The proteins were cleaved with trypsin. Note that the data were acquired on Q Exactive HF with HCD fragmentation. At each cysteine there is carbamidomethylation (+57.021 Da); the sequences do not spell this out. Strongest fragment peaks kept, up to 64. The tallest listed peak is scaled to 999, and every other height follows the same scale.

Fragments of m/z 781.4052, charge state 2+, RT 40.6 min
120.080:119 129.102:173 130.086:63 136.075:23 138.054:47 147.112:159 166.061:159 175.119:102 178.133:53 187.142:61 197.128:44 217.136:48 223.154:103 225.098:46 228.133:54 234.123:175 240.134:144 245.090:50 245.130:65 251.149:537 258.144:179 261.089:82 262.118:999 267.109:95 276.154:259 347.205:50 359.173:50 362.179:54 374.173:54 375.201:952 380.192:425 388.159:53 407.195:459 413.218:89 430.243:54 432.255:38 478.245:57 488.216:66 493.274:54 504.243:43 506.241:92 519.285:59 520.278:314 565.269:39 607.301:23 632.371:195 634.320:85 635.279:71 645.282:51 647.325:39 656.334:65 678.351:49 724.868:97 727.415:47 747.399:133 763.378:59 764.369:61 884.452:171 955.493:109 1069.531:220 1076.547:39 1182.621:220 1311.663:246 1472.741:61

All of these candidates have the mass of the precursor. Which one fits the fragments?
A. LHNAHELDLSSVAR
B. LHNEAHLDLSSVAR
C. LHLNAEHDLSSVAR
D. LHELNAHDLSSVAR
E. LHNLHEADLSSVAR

Which one? D, LHELNAHDLSSVAR.

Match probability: 99%
What each peak is:
y1 175.119
y4 432.255
y5 519.285
y6 632.371
y7 747.399
y8 884.452
y9 955.493
y9^2+ 478.245
y10 1069.531
y11 1182.621
y12 1311.663
y12^2+ 656.334
y13^2+ 724.868
b2 251.149
b3 380.192
b4 493.274
b6 678.351
y12-H2O^2+ 647.325
b3-H2O 362.179
a2 223.154
int. SVA-H2O 240.134
int. SVA 258.144